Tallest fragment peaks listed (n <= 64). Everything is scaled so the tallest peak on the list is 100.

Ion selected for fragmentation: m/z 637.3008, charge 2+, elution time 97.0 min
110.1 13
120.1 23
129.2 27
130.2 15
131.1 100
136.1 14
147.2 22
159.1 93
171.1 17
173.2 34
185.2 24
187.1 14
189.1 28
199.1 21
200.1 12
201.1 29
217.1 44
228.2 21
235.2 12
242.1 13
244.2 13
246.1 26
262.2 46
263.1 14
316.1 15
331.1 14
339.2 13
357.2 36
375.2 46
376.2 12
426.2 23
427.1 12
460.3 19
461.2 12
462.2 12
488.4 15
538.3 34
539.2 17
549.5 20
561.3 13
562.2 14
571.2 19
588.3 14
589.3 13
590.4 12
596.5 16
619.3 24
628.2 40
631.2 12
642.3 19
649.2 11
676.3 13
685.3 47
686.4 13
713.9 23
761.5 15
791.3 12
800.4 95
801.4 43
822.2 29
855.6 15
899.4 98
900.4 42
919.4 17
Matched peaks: a2 = 131.1, y7 or b8 = 899.4, y6 = 800.4, b2 = 159.1, y5 = 685.3, y2 = 262.2, y3 = 375.2, y6 13C = 801.4, p-H2O 2+ = 628.2, b4-H2O = 357.2, y4 = 538.3, y1-H2O = 129.2, b3 = 246.1, imm(F) = 120.1, y1 = 147.2, b3-H2O = 228.2, b6-H2O = 571.2, imm(Y) = 136.1, y5 13C = 686.4, y2-H2O = 244.2, y3 13C = 376.2
Ranking:
- SASEVDFYIDK 99%
Mods: none; Calculated monoisotopic mass: 1272.5874 Da; Explained intensity: 53%; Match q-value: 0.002; Measured neutral mass: 1272.587 Da; Order not shown by the fragments: S1-A2, E4-V5

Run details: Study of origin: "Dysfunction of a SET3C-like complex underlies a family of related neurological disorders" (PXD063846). Species of origin: Mus musculus. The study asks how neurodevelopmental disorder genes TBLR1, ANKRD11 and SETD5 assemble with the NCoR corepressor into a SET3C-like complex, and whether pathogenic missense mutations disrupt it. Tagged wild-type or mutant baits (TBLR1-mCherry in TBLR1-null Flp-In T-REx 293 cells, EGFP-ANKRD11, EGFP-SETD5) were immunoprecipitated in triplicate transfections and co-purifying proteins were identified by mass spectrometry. Protease: trypsin. Spectra were acquired by HCD fragmentation. Fragment masses are of low resolution, good to about 0.5 m/z.